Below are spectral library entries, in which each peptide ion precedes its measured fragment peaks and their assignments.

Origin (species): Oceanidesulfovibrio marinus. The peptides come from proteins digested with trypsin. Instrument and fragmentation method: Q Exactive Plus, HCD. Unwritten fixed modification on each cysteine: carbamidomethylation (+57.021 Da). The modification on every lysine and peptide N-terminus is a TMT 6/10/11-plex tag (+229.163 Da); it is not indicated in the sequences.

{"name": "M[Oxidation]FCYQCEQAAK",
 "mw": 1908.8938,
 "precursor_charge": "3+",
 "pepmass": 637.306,
 "mass": [101.071, 102.055, 133.043, 136.076, 175.119, 181.097, 198.087, 199.071, 220.206, 230.170, 240.098, 248.180, 258.108, 262.085, 271.154, 272.070, 289.096, 290.080, 292.129, 297.151, 301.197, 307.106, 314.702, 328.657, 342.656, 343.254, 359.213, 359.240, 376.275, 377.205, 378.682, 381.720, 400.128, 418.137, 424.188, 431.255, 447.312, 518.349, 522.728, 524.273, 545.303, 568.232, 574.320, 593.291, 599.284, 601.385, 616.365, 619.329, 620.307, 629.386, 646.408, 672.332, 684.304, 740.414, 775.451, 783.370, 819.371, 847.369, 911.427, 935.477, 975.425, 1116.599, 1117.606, 1119.607],
 "ab": [147, 61, 237, 523, 249, 62, 59, 94, 149, 223, 110, 98, 43, 81, 172, 86, 45, 195, 131, 154, 49, 45, 106, 81, 137, 45, 53, 66, 505, 65, 93, 69, 51, 113, 86, 74, 999, 753, 90, 132, 46, 90, 42, 89, 87, 116, 127, 51, 94, 153, 298, 44, 438, 63, 117, 66, 50, 197, 144, 99, 251, 44, 48, 43],
 "label": ["imm Q", "imm E", "imm C(cam)", "imm Y", "", "", "", "", "", "tag ion", "internal-EQ-H2O", "", "internal-EQ", "internal-CE-CO", "", "internal-CE-H2O", "internal-QC", "internal-CE", "internal-YQ", "", "", "", "", "", "", "", "", "", "y1", "b1", "", "", "internal-QCE-H2O", "internal-QCE", "", "", "y2", "y3", "", "b2", "", "", "", "", "", "", "", "", "b3-CH4SO", "y4-NH3", "y4", "", "b3", "", "y5", "b4-CH4SO", "a4", "b4", "b5-CH4SO", "y6", "b5", "", "", ""]}
How sure: secure, 99%